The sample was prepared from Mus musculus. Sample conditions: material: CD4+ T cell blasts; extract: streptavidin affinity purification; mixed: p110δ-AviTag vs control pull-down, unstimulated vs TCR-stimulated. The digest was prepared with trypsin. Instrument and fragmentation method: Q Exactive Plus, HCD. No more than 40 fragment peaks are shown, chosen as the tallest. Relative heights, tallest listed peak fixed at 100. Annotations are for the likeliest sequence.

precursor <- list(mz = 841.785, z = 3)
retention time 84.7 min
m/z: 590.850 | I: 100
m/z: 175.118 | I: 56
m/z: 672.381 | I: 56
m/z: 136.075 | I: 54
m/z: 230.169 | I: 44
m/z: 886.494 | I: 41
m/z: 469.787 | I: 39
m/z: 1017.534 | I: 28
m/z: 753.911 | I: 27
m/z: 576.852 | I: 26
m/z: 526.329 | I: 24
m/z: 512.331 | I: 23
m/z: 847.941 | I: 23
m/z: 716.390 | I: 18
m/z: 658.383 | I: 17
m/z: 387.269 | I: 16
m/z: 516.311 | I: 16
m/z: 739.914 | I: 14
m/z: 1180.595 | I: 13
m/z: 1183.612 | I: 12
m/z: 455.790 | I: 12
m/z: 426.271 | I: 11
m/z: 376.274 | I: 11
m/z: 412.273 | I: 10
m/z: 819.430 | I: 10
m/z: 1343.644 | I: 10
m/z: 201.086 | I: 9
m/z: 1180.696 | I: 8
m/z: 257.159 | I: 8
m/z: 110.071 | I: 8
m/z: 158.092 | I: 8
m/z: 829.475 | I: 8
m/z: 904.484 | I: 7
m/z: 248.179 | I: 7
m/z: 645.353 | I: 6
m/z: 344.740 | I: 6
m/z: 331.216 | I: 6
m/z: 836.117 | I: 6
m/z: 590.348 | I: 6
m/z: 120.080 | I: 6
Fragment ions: y1 +R at 175.118, y3 +LV at 387.269, y4 +E at 516.311, y5 +E at 645.353, y6 +A at 716.390, y7 +L at 829.475, y8 +G at 886.494, y9 +M at 1017.534, y10 +Y at 1180.595, b1 +[+229.1629]-T at 331.216, b2++ +K[+229.1629] at 344.740, b3++ +Y at 426.271, b4++ +S at 469.787, b5++ +L at 526.329, b6 +E at 1180.696, b6++ at 590.850, b7++ +Y at 672.381, b8++ +Y at 753.911, b9++ +M at 819.430, b10++ +G at 847.941, b11++ +L at 904.484, y1-NH3 at 158.092, y2-NH3 at 257.159, precursor-NH3+++ at 836.117, internal-AE at 201.086, imm Y at 136.075, whole tag at 230.169
Leading candidate: [+229.1629]-TK[+229.1629]YSLEYYMGLAEELVR (confidence 99%)
Chemical formula: C110[13C]8H185N23[15N]2O33S | Monoisotopic mass: 2522.3496 Da | Explained intensity: 80% | Bonds covered: 15 of 16 | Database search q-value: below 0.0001 | Order not fixed by the main ion series: L15-V16